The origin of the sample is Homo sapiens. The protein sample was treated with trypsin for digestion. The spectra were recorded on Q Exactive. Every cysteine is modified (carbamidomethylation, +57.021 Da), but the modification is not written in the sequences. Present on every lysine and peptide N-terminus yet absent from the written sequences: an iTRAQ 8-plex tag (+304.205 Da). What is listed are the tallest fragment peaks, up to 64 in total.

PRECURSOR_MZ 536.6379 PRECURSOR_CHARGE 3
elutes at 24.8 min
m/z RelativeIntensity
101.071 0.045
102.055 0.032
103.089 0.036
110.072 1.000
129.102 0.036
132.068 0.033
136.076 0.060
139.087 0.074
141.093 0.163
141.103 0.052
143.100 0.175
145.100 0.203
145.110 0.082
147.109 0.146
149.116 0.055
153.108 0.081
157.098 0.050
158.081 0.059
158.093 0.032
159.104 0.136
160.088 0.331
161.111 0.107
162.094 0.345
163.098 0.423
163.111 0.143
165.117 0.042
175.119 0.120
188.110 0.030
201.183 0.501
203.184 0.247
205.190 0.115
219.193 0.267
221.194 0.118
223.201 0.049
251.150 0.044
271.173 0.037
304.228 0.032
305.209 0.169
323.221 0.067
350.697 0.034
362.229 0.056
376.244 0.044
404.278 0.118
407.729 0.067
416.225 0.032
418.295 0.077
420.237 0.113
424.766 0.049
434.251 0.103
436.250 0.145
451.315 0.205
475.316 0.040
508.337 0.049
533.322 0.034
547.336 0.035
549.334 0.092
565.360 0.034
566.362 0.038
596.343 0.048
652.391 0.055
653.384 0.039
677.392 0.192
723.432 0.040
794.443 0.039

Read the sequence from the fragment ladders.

The precursor ion at m/z 536.6379 carries charge 3+, so its neutral mass is 1606.892 Da.

Reading from the C-terminal end, the y series starts at water plus a proton (19.018):
y1 451.315: +432.297 = K(+304.21)
y2 565.360: +114.045 = N
y3 652.391: +87.031 = S
y4 723.432: +71.041 = A
From the final y ion to the full peptide (MH+): 884.47 = residues not identified by this step

b series, reading in from the N-terminus, initial value a proton (1.007):
b1 436.250: +435.243 = M with the terminal +304.21
b2 549.334: +113.084 = L/I
b3 677.392: +128.058 = Q

Joining the ladders at b 677.392 and y 723.432: 208.08 = a gap (could be A + H, in either order)

So far the sequence reads MLQ{208.08}ASNK, with masses in place of the unread parts. L stands for leucine or isoleucine, which have the same mass.

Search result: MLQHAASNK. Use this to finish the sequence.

208.08: HA, 208.096 by calculation
Whole peptide: calculated 1606.907 Da, measured 1606.892.

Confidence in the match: strong, 90%
Fragment annotation:
451.315: y_1
565.360: y_2
652.391: y_3
723.432: y_4
436.250: b_1
549.334: b_2
677.392: b_3
407.729: b_4^2
101.071: imm Q
110.072: imm H
305.209: tag ion